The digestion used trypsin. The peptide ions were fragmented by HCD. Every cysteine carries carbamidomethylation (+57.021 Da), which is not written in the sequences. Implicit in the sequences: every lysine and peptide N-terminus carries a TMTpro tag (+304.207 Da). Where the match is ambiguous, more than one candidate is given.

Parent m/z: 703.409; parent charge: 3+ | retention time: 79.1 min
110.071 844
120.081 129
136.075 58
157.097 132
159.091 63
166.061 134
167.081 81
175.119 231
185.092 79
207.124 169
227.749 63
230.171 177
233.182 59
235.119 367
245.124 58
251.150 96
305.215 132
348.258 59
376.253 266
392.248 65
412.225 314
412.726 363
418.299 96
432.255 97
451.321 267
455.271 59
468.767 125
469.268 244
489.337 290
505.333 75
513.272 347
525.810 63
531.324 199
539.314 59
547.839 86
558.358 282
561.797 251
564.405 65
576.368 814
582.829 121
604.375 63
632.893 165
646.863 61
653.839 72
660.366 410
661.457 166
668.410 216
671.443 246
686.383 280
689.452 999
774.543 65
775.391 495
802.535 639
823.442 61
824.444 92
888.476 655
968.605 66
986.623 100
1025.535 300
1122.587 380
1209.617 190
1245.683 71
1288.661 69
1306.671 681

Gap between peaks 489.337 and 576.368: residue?
The distance between the peaks is 87.031, which fits the residue mass of serine (S), 87.032.

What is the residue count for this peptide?
Its length is 17 residues.

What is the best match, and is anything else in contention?
AISLLPSPHLDEVGISR
Estimated confidence: confident
Alternative assignments: n/a

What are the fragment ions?
y1 (175.12) | y4 (432.26) | y5 (531.32) | y6 (660.37) | y7 (775.39) | y8 (888.48) | y9 (1025.54) | y9²⁺ (513.27) | y10 (1122.59) | y10²⁺ (561.80) | y11 (1209.62) | y12 (1306.67) | y12²⁺ (653.84) | b1 (376.25) | b2 (489.34) | b3 (576.37) | b4 (689.45) | b5 (802.54) | b7 (986.62) | y2-NH3 (245.12) | y12-H2O (1288.66) | b3-H2O (558.36) | b4-H2O (671.44) | b7-H2O (968.61) | a1 (348.26) | a4 (661.46) | a5 (774.54) | internal VG (157.10) | internal PS-H2O (167.08) | internal PS (185.09) | internal PH-CO (207.12) | internal PH (235.12) | internal HL (251.15) | imm. H (110.07) | intact tag (305.22)

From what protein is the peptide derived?
FAST kinase domain-containing protein 1, mitochondrial (FASTKD1, Q53R41), residues 422 to 438.

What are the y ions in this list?
y1, y4, y5, y6, y7, y8, y9, y10, y11 and y12.

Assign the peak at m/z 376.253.
For m/z 376.253, the assignment is b1: the first residue (A), charge 1+.